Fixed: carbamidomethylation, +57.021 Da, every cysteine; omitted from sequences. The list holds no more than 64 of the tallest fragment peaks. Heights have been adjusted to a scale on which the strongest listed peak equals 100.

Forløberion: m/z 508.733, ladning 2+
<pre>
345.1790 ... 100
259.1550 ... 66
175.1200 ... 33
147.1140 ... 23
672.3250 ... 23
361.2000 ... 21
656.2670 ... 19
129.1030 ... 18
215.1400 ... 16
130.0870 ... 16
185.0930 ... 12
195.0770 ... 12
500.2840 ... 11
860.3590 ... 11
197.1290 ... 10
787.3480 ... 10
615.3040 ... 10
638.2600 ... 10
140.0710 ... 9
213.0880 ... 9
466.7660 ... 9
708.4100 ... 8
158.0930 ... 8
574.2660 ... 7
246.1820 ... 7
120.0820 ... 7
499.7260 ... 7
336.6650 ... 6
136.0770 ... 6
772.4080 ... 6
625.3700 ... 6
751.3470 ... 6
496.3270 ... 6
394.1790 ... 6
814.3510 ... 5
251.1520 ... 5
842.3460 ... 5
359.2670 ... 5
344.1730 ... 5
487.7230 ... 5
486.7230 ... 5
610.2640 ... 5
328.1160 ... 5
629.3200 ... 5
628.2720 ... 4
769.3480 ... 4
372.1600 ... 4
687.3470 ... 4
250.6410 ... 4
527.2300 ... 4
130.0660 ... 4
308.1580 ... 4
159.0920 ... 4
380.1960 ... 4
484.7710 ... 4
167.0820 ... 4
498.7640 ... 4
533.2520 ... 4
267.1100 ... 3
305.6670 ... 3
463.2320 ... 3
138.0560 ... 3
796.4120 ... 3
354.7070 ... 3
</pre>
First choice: (-17.03)-QTDGDRWR [98%]
Elemental formula: C42H61N15O15
Theoretical neutral mass: 1015.4472 Da
Share of listed intensity explained: 48%
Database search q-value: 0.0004
Neutral mass: 1015.451 Da
Ion assignments: 175.1200: y1, 361.2000: y2, 345.1790: y5(2+), 213.0880: b2, 328.1160: b3, 656.2670: b6, 842.3460: b7, 158.0930: y1-NH3, 344.1730: y2-NH3, 615.3040: y4-NH3, 308.1580: y4-NH3(2+), 672.3250: y5-NH3, 336.6650: y5-NH3(2+), 787.3480: y6-NH3, 394.1790: y6-NH3(2+), 195.0770: b2-H2O, 638.2600: b6-H2O, 185.0930: a2, 628.2720: a6, 814.3510: a7, 499.7260: precursor-H2O(2+), 159.0920: immonium W

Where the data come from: Material from Arabidopsis thaliana was analysed. Sample conditions: strain: Col-0; genotype: wild type; material: seedlings (cotyledons); treatment: none (no lincomycin); time: 6 days after sowing; extract: soluble protein fraction. Proteins were subjected to digestion with trypsin. Instrument of acquisition: Q Exactive.